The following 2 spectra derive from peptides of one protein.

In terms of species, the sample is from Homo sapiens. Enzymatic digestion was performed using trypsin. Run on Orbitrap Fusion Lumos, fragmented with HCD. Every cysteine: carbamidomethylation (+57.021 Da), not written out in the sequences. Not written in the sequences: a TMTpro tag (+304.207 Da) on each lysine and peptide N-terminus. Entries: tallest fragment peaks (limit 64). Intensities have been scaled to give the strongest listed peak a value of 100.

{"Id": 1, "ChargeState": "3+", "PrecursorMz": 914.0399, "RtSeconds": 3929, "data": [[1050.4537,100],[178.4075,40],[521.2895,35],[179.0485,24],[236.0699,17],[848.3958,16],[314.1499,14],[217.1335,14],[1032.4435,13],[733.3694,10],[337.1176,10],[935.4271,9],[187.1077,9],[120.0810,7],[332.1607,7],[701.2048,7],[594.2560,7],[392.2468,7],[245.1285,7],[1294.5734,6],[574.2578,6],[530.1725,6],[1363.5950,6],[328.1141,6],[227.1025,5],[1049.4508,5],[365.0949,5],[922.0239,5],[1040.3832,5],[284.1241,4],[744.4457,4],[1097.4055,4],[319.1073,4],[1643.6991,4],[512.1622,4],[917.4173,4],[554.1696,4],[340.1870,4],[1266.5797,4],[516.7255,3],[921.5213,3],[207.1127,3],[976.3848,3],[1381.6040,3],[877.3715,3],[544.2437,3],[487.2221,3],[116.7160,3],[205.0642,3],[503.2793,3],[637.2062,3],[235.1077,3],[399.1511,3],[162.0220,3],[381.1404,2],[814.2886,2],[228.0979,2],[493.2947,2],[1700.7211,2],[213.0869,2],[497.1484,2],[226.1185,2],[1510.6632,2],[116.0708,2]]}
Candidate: SEPDDSDPFSFDGPEIM[+15.9949]GCTGC
Certainty: 99%
Peak identities: 1050.4537: b7 | 521.2895: b2 | 179.0485: y1 | 236.0699: y2 | 848.3958: b5 | 314.1499: internal-PFS-H2O | 217.1335: internal-PF-CO | 1032.4435: b7-H2O | 733.3694: b4 | 337.1176: y3 | 935.4271: b6 | 120.0810: Imm-F | 332.1607: internal-PFS | 701.2048: y6 | 594.2560: internal-PFSFD | 392.2468: b1 | 245.1285: internal-PF | 1294.5734: b9 | 530.1725: internal-PDDSD | 1363.5950: b10-H2O | 328.1141: internal-PDD | 227.1025: internal-EP | 365.0949: internal-M[+15.9949]GC | 1040.3832: y9 | 284.1241: internal-GPE | 1097.4055: y10 | 319.1073: y3-H2O | 1643.6991: b12 | 917.4173: b6-H2O | 554.1696: y5 | 340.1870: internal-PEI | 1266.5797: a9 | 207.1127: internal-FS-CO | 976.3848: y9-CH4SO | 1381.6040: b10 | 544.2437: internal-PEIM[+15.9949]G | 487.2221: internal-PEIM[+15.9949] | 205.0642: internal-M[+15.9949]G | 503.2793: b2-H2O | 637.2062: y6-CH4SO | 235.1077: internal-FS | 399.1511: internal-DGPE | 814.2886: y7 | 493.2947: a2 | 1700.7211: b13 | 213.0869: internal-PD | 497.1484: y4 | 1510.6632: b11-H2O

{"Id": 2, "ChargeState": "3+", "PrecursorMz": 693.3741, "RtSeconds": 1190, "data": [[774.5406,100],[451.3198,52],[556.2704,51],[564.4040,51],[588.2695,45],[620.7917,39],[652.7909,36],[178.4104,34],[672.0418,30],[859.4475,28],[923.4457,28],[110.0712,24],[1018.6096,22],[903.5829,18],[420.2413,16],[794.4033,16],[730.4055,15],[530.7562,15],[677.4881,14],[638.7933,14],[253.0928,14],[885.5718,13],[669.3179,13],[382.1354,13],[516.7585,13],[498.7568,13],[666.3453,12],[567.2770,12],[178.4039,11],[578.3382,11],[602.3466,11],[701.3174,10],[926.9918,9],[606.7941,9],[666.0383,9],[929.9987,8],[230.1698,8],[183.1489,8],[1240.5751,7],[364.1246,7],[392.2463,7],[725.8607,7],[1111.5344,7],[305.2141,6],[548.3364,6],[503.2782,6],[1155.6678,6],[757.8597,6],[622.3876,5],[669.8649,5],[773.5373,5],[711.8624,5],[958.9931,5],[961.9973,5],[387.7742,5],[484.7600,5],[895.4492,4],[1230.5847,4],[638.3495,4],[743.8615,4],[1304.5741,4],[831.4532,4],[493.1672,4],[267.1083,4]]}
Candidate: DM[+15.9949]VQEHDEPILK
Certainty: 99%
Peak identities: 774.5406: y4 | 451.3198: y1 | 564.4040: y2 | 588.2695: b7++ | 652.7909: b8++ | 672.0418: parent-CH4SO+++ | 859.4475: b5-CH4SO | 923.4457: b5 | 110.0712: Imm-H | 1018.6096: y6 | 903.5829: y5 | 420.2413: b1 | 794.4033: b4 | 730.4055: b4-CH4SO | 530.7562: b6++ | 677.4881: y3 | 253.0928: internal-HD | 885.5718: y5-H2O | 382.1354: internal-EHD | 666.3453: b3 | 567.2770: b2 | 578.3382: y7++ | 602.3466: b3-CH4SO | 701.3174: b9++ | 1240.5751: b8-CH4SO | 364.1246: internal-EHD-H2O | 392.2463: a1 | 1111.5344: b7-CH4SO | 305.2141: tag ion | 503.2782: b2-CH4SO | 1155.6678: y7 | 757.8597: b10++ | 387.7742: y4++ | 895.4492: a5 | 638.3495: a3 | 1304.5741: b8 | 267.1083: internal-EH

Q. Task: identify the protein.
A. Nucleosome assembly protein 1-like 1 (NAP1L1, P55209).

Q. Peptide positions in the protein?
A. DMVQEHDEPILK (183-194), SEPDDSDPFSFDGPEIMGCTGC (237-258).

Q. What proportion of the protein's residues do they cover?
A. 34/391 residues (9%).